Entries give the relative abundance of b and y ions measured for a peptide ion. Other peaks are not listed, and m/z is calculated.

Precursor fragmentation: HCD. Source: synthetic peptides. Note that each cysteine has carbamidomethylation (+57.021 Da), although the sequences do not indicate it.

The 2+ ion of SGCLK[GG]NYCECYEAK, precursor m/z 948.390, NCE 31
145.061 20 b2
147.113 210 y1
218.150 420 y2
305.091 879 b3
347.193 190 y3
418.175 180 b4
510.256 190 y4
660.313 430 b5
670.286 320 y5
739.806 230 y10^2
774.356 110 b6
796.348 130 y11^2
799.329 270 y6
876.363 110 y12^2
937.420 120 b7
959.360 619 y7
1097.450 30 b8
1122.423 579 y8
1226.493 40 b9
1236.466 999 y9
1478.604 360 y10
1591.688 70 y11

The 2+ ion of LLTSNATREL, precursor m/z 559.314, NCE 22
132.102 20 y1
227.175 629 b2
261.145 50 y2
328.223 170 b3
415.255 20 b4
417.246 70 y3
429.246 10 b8^2
446.230 330 y8^2
493.767 220 b9^2
502.772 70 y9^2
518.293 220 y4
529.298 40 b5
589.330 160 y5
600.335 40 b6
703.373 180 y6
790.405 290 y7
857.484 60 b8
891.453 999 y8
986.527 40 b9
1004.537 60 y9

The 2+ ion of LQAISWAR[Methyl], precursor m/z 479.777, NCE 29
189.135 70 y1
242.150 330 b2
260.172 40 y2
313.187 160 b3
446.251 60 y3
533.283 300 y4
646.367 240 y5
717.404 999 y6
845.463 80 y7

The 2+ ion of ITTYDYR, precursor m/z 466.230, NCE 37
175.119 120 y1
215.139 60 b2
338.182 999 y2
453.209 80 y3
616.273 90 y4
717.320 240 y5
818.368 230 y6

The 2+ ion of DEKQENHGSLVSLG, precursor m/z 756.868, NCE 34
189.123 490 y2
245.077 300 b2
276.155 180 y3
373.172 90 b3
375.224 40 y4
441.191 130 b7^2
469.702 260 b8^2
501.230 140 b4
513.218 999 b9^2
569.760 659 b10^2
619.294 230 b11^2
630.273 110 b5
662.810 240 b12^2
719.352 60 b13^2
744.316 70 b6
769.420 70 y8
881.375 170 b7
883.463 30 y9
938.396 80 b8
1012.506 40 y10
1025.428 170 b9
1138.512 220 b10
1140.564 20 y11
1237.581 200 b11
1324.613 50 b12

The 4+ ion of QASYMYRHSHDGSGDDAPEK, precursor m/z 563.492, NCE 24
373.208 749 y3
444.245 500 y4
557.577 250 y15^3
564.234 250 y11^2
601.257 375 y16^3
655.611 250 y17^3
684.622 999 y18^3
708.301 375 y19^3
731.321 250 y7
875.374 250 y9

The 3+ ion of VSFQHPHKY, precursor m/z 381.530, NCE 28
182.081 40 y1
187.108 70 b2
272.648 40 y4^2
310.176 210 y2
341.177 40 y5^2
405.206 60 y6^2
447.235 150 y3
478.741 240 y7^2
522.257 999 y8^2
544.288 360 y4
681.347 100 y5
809.405 80 y6

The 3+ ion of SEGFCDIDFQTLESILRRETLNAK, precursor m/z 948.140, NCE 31
147.113 33 y1
217.082 434 b2
218.150 22 y2
274.103 510 b3
421.172 54 b4
546.325 22 y5
650.888 98 y11^2
696.229 33 b6
771.952 33 y13^2
809.313 22 b7
822.476 109 y14^2
886.505 141 y15^2
960.039 608 y16^2
1017.553 803 y17^2
1074.095 521 y18^2
1131.608 695 y19^2
1211.623 999 y20^2
1285.158 119 y21^2
1300.770 22 y11
1313.668 489 y22^2

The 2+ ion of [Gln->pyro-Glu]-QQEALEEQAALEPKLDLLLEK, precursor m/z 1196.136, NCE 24
147.113 150 y1
276.155 210 y2
389.239 240 y3
440.178 380 b4
502.324 110 y4
553.262 509 b5
615.408 290 y5
682.304 310 b6
790.967 150 y14^2
811.347 170 b7
855.488 140 y15^2
920.009 140 y16^2
976.551 160 y17^2
1010.443 619 b9
1012.070 160 y18^2
1068.666 999 y9
1081.480 440 b10
1194.564 290 b11
1310.793 320 y11
1381.830 360 y12
1452.867 150 y13

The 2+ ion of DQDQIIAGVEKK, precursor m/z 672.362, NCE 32
147.113 90 y1
244.093 709 b2
275.208 230 y2
359.120 320 b3
404.250 140 y3
487.178 380 b4
503.319 40 y4
550.819 80 y10^2
560.340 370 y5
600.262 250 b5
614.848 80 y11^2
631.377 689 y6
713.346 60 b6
744.461 999 y7
784.384 20 b7
857.545 500 y8
940.473 20 b9
985.604 220 y9
1100.631 490 y10

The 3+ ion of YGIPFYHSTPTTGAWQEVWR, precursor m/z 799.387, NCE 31
175.119 320 y1
221.092 919 b2
334.176 100 b3
361.198 440 y2
460.267 330 y3
589.309 719 y4
665.831 90 y11^2
717.368 999 y5
828.400 180 y14^2
878.420 130 b7
903.447 859 y6
974.484 320 y7
1031.506 649 y8
1031.992 639 y17^2
1066.499 90 b9
1088.534 90 y18^2
1132.553 380 y9
1233.601 170 y10
1330.654 889 y11
1431.702 240 y12
1493.706 150 b14
1518.734 400 y13